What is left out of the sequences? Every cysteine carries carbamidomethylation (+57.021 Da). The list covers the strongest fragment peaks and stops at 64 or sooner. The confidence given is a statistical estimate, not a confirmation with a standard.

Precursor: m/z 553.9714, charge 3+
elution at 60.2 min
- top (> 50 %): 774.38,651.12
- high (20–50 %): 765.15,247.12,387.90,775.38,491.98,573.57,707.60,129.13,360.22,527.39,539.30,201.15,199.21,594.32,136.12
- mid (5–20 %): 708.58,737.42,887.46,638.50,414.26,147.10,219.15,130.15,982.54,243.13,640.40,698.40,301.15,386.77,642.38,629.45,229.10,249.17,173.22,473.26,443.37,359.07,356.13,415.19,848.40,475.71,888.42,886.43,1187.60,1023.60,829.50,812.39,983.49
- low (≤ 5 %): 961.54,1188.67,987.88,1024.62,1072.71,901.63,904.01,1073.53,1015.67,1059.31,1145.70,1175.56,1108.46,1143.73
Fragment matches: y1 +K = 147.10; y7 = 774.38; y7^2+ = 387.90; y8 +I = 887.46; y9 +K = 1015.67; y10 +G = 1072.71; y11 +D = 1187.60; y11^2+ = 594.32; y12^2+ +I = 651.12; y13^2+ +I = 707.60; y14^2+ +D = 765.15; b2 +MD = 247.12; b3 +I = 360.22; b4 +I = 473.26; b8 = 886.43; b9^2+ +P = 491.98; y1-H2O = 129.13; b2-H2O = 229.10; a2 = 219.15; y7 isotope = 775.38; y8 isotope = 888.42; y10 isotope = 1073.53; y11 isotope = 1188.67
Suggested sequence: MDIIDGKIPTSLQTK (confidence 99%)
Mods: none
Calculated monoisotopic mass: 1658.8913 Da
Intensity explained: 55%
Cleavages seen: 10 of 14
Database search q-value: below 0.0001
Source protein: Pannexin-1 (Panx1, Q9JIP4)
Protein positions: 374-388
Taxon: Mus musculus
Precursor neutral mass: 1658.892 Da
Stretches of unproven order: T10-T14

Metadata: Organism(s): Mus musculus. The sample: strain: Swiss; material: brain synaptic membrane fraction; time: postnatal day 15; extract: immunoprecipitation, on-bead tryptic digest. The protease used was trypsin. Mass spectrometer: Orbitrap Fusion Lumos. Fragmentation method: HCD. Low-resolution MS/MS; allow 0.5 m/z on fragment masses.